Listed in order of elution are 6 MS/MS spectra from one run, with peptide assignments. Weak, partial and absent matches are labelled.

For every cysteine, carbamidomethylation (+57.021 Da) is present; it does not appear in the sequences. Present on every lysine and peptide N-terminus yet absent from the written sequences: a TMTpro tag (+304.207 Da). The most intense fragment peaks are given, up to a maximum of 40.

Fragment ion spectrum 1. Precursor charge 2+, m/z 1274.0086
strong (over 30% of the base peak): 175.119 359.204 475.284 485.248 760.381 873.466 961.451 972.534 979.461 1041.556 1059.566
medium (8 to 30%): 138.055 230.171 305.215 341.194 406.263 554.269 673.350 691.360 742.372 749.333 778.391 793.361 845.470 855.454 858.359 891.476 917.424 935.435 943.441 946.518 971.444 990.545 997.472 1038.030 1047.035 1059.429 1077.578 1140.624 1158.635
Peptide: TS(ph)SESIVSVPAS(ph)S(ph)TSGS(ph)PSR
P(correct): 0.45
Other possibilities: TSS(ph)ESIVSVPAS(ph)S(ph)TSGS(ph)PSR - 0.15; TS(ph)SESIVS(ph)VPASS(ph)TSGS(ph)PSR - 0.10; TS(ph)SESIVS(ph)VPAS(ph)STSGS(ph)PSR - 0.10
Localization is not certain.
Fragment assignments (first sequence): y1+ at 175.119; whole tag at 305.215; y3-H2O+ at 341.194; y3+ at 359.204; b1+ at 406.263; b2-H3PO4+ at 475.284; y5-H3PO4+ at 485.248; b4-H3PO4+ at 691.360; b5-H3PO4+ at 778.391; b5-H2O+ at 858.359; b6-H3PO4+ at 891.476; b6-H2O+ at 971.444; b7-H3PO4+ at 990.545; b8-H3PO4+ at 1077.578

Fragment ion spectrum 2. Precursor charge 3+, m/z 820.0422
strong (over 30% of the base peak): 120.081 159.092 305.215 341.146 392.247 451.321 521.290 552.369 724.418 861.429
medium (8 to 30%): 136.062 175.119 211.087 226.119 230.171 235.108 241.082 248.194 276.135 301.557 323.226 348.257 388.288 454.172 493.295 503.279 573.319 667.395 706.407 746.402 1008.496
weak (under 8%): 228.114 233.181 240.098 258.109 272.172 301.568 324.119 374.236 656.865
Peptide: SEPQDFQEDS(ph)WGDTK at M+1
P(correct): 0.98
Other possibilities: none
Fragment assignments: imm. F at 120.081; imm. W at 159.092; internal PQ at 226.119; internal QE-H2O at 240.098; internal QE at 258.109; internal FQ at 276.135; whole tag at 305.215; internal PQD at 341.146; b1+ at 392.247; y1+ at 451.321; a2+ at 493.295; b2-H2O+ at 503.279; b2+ at 521.290; y2+ at 552.369; y3+ at 667.395; y4-H2O+ at 706.407; y4+ at 724.418; b4+ at 746.402; b5+ at 861.429; b6+ at 1008.496

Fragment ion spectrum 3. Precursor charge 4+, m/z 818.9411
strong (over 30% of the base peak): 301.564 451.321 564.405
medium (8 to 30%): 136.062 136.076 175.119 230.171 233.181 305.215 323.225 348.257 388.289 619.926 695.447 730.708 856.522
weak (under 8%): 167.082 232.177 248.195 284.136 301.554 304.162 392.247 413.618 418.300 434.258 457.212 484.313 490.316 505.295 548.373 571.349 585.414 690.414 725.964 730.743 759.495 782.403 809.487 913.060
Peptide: KKS(ph)PDFNLTGSQS(ph)NMLK at M+1
P(correct): 0.45
Other possibilities: KKS(ph)PDFNLTGS(ph)QSNMLK at M+1 - 0.30; KKS(ph)PDFNLT(ph)GSQSNMLK at M+1 - 0.20
Localization is not certain.
Fragment assignments (first sequence): whole tag at 305.215; y1+ at 451.321; y2+ at 564.405; b2++ at 585.414; b3-H3PO4++ at 619.926; y3+ at 695.447; b5-H3PO4++ at 725.964; y4+ at 809.487; b7-H3PO4++ at 856.522; b8-H3PO4++ at 913.060

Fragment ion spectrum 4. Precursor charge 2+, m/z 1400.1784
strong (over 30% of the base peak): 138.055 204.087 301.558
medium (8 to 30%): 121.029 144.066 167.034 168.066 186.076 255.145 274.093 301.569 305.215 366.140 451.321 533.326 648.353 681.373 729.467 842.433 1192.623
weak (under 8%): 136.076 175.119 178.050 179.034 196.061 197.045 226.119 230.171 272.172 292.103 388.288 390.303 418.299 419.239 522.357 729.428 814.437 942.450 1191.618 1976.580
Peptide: LDDGHLNNSLGS(ph)PVQADVYFPR at M+1
P(correct): 0.70
Other possibilities: LDDGHLNNS(ph)LGSPVQADVYFPR at M+1 - 0.20
Localization is not certain.
Fragment assignments (first sequence): imm. Y at 136.076; y1+ at 175.119; y2-NH3+ at 255.145; y2+ at 272.172; whole tag at 305.215; a1+ at 390.303; b1+ at 418.299; y3+ at 419.239; b2+ at 533.326; b3+ at 648.353; y5+ at 681.373; a5+ at 814.437; b5+ at 842.433; y10+ at 1191.618; y10+ isotope at 1192.623

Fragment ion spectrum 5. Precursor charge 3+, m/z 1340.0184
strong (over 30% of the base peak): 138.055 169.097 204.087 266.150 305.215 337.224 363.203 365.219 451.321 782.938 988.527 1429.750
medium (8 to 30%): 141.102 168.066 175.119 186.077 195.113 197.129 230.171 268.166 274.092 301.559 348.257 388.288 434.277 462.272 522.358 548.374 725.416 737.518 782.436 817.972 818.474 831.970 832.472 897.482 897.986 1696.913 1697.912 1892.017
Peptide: KLS(ph)TTGSS(ph)DGGVPVAPPPAVPSSGLPASVMTNIR at M+2
P(correct): 0.10
Other possibilities: KLS(ph)TTGS(ph)SDGGVPVAPPPAVPSSGLPASVMTNIR at M+2 - 0.10; KLSTTGS(ph)S(ph)DGGVPVAPPPAVPSSGLPASVMTNIR at M+2 - 0.05; KLST(ph)TGSS(ph)DGGVPVAPPPAVPSSGLPASVMTNIR at M+2 - 0.05
Localization is not certain.
Fragment assignments (first sequence): y1+ at 175.119; whole tag at 305.215; b1+ at 737.518; y18++ at 897.482; y18++ isotope at 897.986; y9+ at 988.527; y14+ at 1429.750; y17+ at 1696.913; y17+ isotope at 1697.912

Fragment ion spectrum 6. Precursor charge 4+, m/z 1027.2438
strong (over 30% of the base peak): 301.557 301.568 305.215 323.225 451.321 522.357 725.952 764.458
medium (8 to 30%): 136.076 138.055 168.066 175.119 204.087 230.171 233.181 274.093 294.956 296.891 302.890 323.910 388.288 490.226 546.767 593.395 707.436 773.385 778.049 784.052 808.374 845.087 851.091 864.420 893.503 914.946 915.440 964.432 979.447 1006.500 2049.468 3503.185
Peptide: YSGHDDLIRS(ph)DVSDIS(ph)THTVTYGNIEGNAAK at M+2
P(correct): 0.25
Other possibilities: YSGHDDLIRS(ph)DVS(ph)DISTHTVTYGNIEGNAAK at M+2 - 0.15; YSGHDDLIRS(ph)DVSDISTHTVTY(ph)GNIEGNAAK at M+2 - 0.10; YSGHDDLIRS(ph)DVSDISTHT(ph)VTYGNIEGNAAK at M+2 - 0.10
Localization is not certain.
Fragment assignments (first sequence): imm. Y at 136.076; whole tag at 305.215; y1+ at 451.321; b6++ at 490.226; y2+ at 522.357; b7++ at 546.767; y3+ at 593.395; y4+ at 707.436; y5+ at 764.458; b11-H3PO4++ at 773.385; b5+ at 864.420; y6+ at 893.503; b14-NH3++ at 964.432; b6+ at 979.447

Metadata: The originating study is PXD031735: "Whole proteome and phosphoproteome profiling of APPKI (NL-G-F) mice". Species: Mus musculus. Brains lysed, digested, labeled with 16 TMT tags and pooled; basic pH RP fractionation, 95% phosphopeptide enrichment and 5% whole proteome; nano-LC 2.5 h (proteome) or 4 h (phospho) gradient on Q Exactive HF. Recorded for this sample: material: brain. The proteins had been digested by trypsin. Spectra from Q Exactive HF, fragmentation method HCD.